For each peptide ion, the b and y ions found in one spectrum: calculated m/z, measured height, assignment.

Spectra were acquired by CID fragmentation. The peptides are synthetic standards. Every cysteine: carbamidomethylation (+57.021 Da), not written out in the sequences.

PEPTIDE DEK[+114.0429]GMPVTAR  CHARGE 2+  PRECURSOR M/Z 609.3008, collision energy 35
246.1561 <2> = y2
347.2037 <11> = y3
446.2722 <2> = y4
487.2147 <100> = b3
543.3250 <96> = y5
544.2361 <19> = b4
551.7873 <32> = y9++
674.3654 <12> = y6
675.2767 <31> = b5
731.3868 <73> = y7
871.3978 <6> = b7
972.4455 <2> = b8
973.5248 <3> = y8
1043.4827 <2> = b9

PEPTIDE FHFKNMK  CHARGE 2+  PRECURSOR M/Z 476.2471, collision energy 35
147.1128 <1> = y1
278.1533 <2> = y2
285.1346 <78> = b2
392.1962 <7> = y3
402.7129 <1> = y6++
403.1943 <49> = b6++
432.2030 <14> = b3
520.2912 <11> = y4
560.2980 <2> = b4
667.3596 <100> = y5
674.3409 <2> = b5
804.4185 <2> = y6
805.3814 <13> = b6

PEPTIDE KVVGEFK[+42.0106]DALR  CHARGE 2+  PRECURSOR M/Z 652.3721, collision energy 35
228.1707 <4> = b2
288.2030 <3> = y2
327.2391 <7> = b3
359.2401 <31> = y3
384.2605 <2> = b4
396.2242 <1> = y6++
474.2671 <12> = y4
489.2562 <1> = y8++
513.3031 <9> = b5
538.7904 <9> = y9++
588.3246 <4> = y10++
644.3726 <19> = y5
660.3715 <2> = b6
791.4410 <34> = y6
830.4771 <5> = b7
920.4836 <13> = y7
945.5040 <35> = b8
977.5051 <74> = y8
1016.5411 <4> = b9
1076.5735 <100> = y9
1129.6252 <7> = b10
1175.6418 <35> = y10

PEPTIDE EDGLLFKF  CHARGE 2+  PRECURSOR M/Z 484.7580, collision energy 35
166.0863 <45> = y1
245.0768 <3> = b2
294.1812 <80> = y2
362.7232 <3> = y6++
402.2185 <15> = b7++
415.1823 <7> = b4
420.2367 <3> = y7++
441.2496 <100> = y3
528.2664 <8> = b5
554.3337 <80> = y4
667.4178 <2> = y5
675.3348 <11> = b6
724.4392 <9> = y6
803.4298 <30> = b7

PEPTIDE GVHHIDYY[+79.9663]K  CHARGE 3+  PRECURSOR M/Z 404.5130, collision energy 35
157.0972 <4> = b2
216.1111 <2> = b4++
272.6532 <5> = b5++
277.1065 <2> = y3++
294.1561 <2> = b3
330.1666 <12> = b6++
390.1425 <5> = y2
391.1620 <9> = y5++
431.2150 <9> = b4
459.6915 <13> = y6++
528.2209 <100> = y7++
533.2131 <2> = b8++
553.2058 <11> = y3
668.2327 <10> = y4
781.3168 <3> = y5

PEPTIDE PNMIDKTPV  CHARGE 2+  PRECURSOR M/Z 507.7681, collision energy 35
212.1030 <55> = b2
215.1390 <100> = y2
316.1867 <24> = y3
336.7000 <1> = y6++
343.1435 <40> = b3
350.1783 <1> = b6++
400.7022 <7> = b7++
402.2202 <4> = y7++
444.2816 <19> = y4
449.2286 <46> = b8++
456.2275 <23> = b4
459.2417 <7> = y8++
559.3086 <44> = y5
571.2545 <28> = b5
672.3926 <41> = y6
699.3494 <37> = b6
800.3971 <80> = b7
803.4332 <39> = y7
897.4499 <2> = b8
917.4761 <13> = y8

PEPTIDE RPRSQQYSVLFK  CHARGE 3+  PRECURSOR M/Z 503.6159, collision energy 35
147.1128 <3> = y1
254.1611 <1> = b2
294.1812 <13> = y2
377.2094 <1> = b6++
407.2653 <4> = y3
458.7410 <3> = b7++
497.2943 <2> = b4
551.7913 <36> = b9++
593.3657 <4> = y5
608.3333 <75> = b10++
676.8697 <10> = y11++
681.8675 <100> = b11++
756.4291 <2> = y6

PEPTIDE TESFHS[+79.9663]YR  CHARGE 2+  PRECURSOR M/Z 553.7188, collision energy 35
231.0975 <2> = b2
338.1823 <6> = y2
438.6736 <10> = y6++
505.1806 <100> = y3
602.2569 <1> = b5
642.2396 <2> = y4
769.2552 <1> = b6
789.3080 <1> = y5
876.3400 <3> = y6

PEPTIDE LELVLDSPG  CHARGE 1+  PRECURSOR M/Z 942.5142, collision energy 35
356.2180 <4> = b3
455.2864 <8> = b4
488.2351 <3> = y5
568.3705 <11> = b5
587.3035 <4> = y6
683.3974 <18> = b6
700.3876 <3> = y7
770.4294 <100> = b7
829.4302 <2> = y8
867.4822 <4> = b8

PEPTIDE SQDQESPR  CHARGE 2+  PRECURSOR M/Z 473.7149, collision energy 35
175.1190 <3> = y1
216.0979 <33> = b2
272.1717 <24> = y2
331.1248 <10> = b3
359.2037 <33> = y3
366.1696 <2> = y6++
430.1989 <6> = y7++
459.1834 <10> = b4
488.2463 <20> = y4
588.2260 <15> = b5
616.3049 <17> = y5
675.2580 <8> = b6
731.3318 <100> = y6
772.3108 <2> = b7

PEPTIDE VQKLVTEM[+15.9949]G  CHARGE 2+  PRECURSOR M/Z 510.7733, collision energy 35
223.0747 <27> = y2
228.1343 <32> = b2
352.1173 <8> = y3
356.2292 <10> = b3
397.2098 <8> = y7++
399.7396 <2> = b7++
453.1650 <98> = y4
461.2391 <85> = y8++
469.3133 <18> = b4
473.2573 <32> = b8++
552.2334 <27> = y5
568.3817 <100> = b5
665.3174 <35> = y6
669.4294 <10> = b6
793.4124 <83> = y7
798.4720 <18> = b7

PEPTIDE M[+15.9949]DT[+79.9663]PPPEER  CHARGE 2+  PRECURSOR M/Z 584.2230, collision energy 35
175.1190 <2> = y1
263.0696 <9> = b2
304.1616 <8> = y2
314.1585 <2> = y5++
362.6848 <11> = y6++
433.2041 <2> = y3
444.0836 <55> = b3
453.1919 <1> = y7++
510.7053 <1> = y8++
530.2569 <13> = y4
541.1364 <2> = b4
627.3097 <11> = y5
638.1891 <1> = b5
724.3624 <100> = y6
864.2845 <5> = b7
905.3765 <3> = y7
993.3271 <2> = b8

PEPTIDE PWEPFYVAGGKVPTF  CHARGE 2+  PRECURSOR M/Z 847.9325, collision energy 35
284.1393 <18> = b2
364.1867 <41> = y3
413.1819 <45> = b3
463.2551 <9> = y4
641.8452 <5> = y12++
648.3715 <9> = y6
657.3031 <14> = b5
666.3428 <14> = b12++
705.3930 <27> = y7
706.3665 <14> = y13++
714.8691 <14> = b13++
765.3930 <14> = b14++
776.4301 <41> = y8
820.3665 <27> = b6
875.4985 <18> = y9
919.4349 <45> = b7
990.4720 <23> = b8
1038.5619 <9> = y10
1047.4934 <9> = b9
1232.6099 <18> = b11
1282.6830 <100> = y12
1331.6783 <100> = b12
1411.7256 <14> = y13